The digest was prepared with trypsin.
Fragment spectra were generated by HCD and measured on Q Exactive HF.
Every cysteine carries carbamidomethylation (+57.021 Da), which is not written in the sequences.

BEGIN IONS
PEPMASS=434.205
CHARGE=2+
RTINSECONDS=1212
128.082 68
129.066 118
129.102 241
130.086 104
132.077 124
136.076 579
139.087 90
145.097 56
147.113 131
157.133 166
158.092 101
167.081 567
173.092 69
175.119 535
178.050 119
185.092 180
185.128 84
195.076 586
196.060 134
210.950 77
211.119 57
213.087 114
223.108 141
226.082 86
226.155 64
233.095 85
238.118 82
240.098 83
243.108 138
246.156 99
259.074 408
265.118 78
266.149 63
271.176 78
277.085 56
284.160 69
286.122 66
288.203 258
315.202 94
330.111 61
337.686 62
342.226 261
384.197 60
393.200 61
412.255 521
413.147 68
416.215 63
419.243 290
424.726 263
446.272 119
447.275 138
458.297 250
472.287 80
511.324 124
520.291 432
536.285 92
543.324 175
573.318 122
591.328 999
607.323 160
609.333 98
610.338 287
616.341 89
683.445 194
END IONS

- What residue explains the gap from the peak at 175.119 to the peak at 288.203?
  The interval measures 113.084 and matches leucine or isoleucine (L/I), residue mass 113.084.

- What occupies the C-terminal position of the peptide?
  R, arginine.

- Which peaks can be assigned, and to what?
    175.119 y(1)
  288.203 y(2)
  419.243 y(3)
  520.291 y(4)
  591.328 y(5)
  277.085 b(2)
  158.092 y(1)-NH3
  271.176 y(2)-NH3
  573.318 y(5)-H2O
  213.087 b(2)-CH4SO
  259.074 b(2)-H2O
  330.111 b(3)-H2O

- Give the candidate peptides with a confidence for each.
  {"EM(ox)ATMLR": 0.99}

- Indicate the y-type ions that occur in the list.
  y1, y2, y3, y4 and y5.

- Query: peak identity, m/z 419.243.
  m/z 419.243: y(3), the last 3 residues (MLR), charge 1+.